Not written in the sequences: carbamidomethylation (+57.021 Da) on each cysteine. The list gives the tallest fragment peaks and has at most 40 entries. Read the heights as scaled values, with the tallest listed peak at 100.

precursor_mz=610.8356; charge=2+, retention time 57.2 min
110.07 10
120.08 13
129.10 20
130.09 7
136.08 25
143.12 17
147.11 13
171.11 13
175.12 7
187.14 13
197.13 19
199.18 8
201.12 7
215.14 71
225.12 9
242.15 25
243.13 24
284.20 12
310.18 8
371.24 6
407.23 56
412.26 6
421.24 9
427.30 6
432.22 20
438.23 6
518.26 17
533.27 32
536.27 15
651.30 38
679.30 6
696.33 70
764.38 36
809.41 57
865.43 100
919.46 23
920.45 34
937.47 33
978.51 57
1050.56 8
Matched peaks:
- y1-H2O, 129.10
- y1-NH3, 130.09
- imm. Y, 136.08
- a2, 143.12
- y1, 147.11
- b2, 171.11
- b3, 284.20
- b4, 412.26
- y4, 432.22
- y5, 533.27
- y6-NH3, 679.30
- y6, 696.33
- y7, 809.41
- y8-H2O, 919.46
- y8-NH3, 920.45
- y8, 937.47
- y9, 1050.56
Sequences that fit:
1. GLIQIYTGNNK 99%
Formula: C54H89N15O17; Share of listed intensity explained: 41%; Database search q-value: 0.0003

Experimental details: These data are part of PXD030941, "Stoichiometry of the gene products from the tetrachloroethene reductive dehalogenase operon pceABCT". Cleaved with trypsin. Acquisition instrument: Orbitrap Exploris 480.